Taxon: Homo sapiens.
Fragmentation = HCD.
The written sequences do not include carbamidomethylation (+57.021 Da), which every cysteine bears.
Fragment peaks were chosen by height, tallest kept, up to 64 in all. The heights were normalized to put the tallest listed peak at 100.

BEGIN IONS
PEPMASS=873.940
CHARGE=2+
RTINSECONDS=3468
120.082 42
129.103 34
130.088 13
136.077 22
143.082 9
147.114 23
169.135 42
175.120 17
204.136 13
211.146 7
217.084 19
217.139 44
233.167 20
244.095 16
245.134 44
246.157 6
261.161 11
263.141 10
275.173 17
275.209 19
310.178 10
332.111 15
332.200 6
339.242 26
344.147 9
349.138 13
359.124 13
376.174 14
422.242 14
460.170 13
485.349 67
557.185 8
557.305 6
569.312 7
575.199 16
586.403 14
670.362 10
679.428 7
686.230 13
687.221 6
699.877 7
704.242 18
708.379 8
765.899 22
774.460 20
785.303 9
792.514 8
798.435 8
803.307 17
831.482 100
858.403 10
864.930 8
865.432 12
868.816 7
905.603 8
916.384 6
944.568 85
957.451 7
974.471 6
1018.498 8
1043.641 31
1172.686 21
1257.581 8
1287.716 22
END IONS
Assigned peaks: 129.10: y1-H2O, 130.09: y1-NH3, 147.11: y1, 211.15: internal PL, 217.08: b2, 244.10: internal DQ, 275.21: y2, 332.11: b3, 339.24: internal PLK, 344.15: internal DEV, 359.12: internal DDQ, 460.17: b4, 485.35: y4, 557.19: b5-H2O, 575.20: b5, 586.40: y5, 686.23: b6-H2O, 687.22: b6-NH3, 699.88: y13-NH3^2, 704.24: b6, 708.38: y13^2, 765.90: y14^2, 774.46: y7, 785.30: b7-H2O, 803.31: b7, 831.48: y8, 864.93: precursor-H2O^2, 865.43: precursor-NH3^2, 944.57: y9, 1043.64: y10, 1172.69: y11, 1287.72: y12
Possible peptides: {"TDDQDEVLGGMTPLKK": "high"}
Modifications: none
Formula: C73H123N19O28S
Theoretical neutral mass: 1745.8506 Da
Intensity explained: 61%
Protein match: N-acetylglucosamine-6-sulfatase (GNS, P15586)
Order taken from the database: T1-D2, G10-M11, P13-L14